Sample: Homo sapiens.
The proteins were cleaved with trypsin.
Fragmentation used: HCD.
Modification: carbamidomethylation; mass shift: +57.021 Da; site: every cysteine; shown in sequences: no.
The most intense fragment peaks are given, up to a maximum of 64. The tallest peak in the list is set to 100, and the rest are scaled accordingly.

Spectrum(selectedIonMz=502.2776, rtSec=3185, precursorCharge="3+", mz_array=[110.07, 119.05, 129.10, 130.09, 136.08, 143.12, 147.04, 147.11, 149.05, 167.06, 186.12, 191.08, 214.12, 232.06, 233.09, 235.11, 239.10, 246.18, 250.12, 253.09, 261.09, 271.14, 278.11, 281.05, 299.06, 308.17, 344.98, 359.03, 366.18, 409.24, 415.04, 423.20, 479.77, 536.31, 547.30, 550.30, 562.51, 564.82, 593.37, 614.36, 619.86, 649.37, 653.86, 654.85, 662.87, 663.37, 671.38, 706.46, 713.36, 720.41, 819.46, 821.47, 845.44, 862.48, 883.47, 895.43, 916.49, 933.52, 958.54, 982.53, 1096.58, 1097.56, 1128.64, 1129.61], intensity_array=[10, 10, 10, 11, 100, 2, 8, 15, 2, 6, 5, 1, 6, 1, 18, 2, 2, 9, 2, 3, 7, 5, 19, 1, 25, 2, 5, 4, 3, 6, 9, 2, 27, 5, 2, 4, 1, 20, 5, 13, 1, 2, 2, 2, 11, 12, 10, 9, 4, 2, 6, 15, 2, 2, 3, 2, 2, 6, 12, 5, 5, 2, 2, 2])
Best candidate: YNVGIHN(deam)LLAYVK (99%)
Mods: deamidation on N7 | Intensity explained: 72% | Observed mass: 1503.811 Da | Order not fixed by the main ion series: L9-A10
Peak annotations: y1 147.11; y2 246.18; y3 409.24; y5 593.37; y6 706.46; y7 821.47; y8 958.54; y8++ 479.77; y9++ 536.31; y10 1128.64; y10++ 564.82; y11++ 614.36; y12++ 671.38; b2 278.11; b10 1096.58; y1-H2O 129.10; y1-NH3 130.09; y12-NH3++ 662.87; b2-NH3 261.09; b8-NH3 895.43; a2 250.12; internal NV-CO 186.12; internal NV 214.12; internal AY 235.11; internal HN(deam) 253.09; internal NVG 271.14; internal GIH 308.17; internal IHN(deam) 366.18; internal GIHN(deam) 423.20; H immonium 110.07; Y immonium 136.08; y12-NH3++ 13C 663.37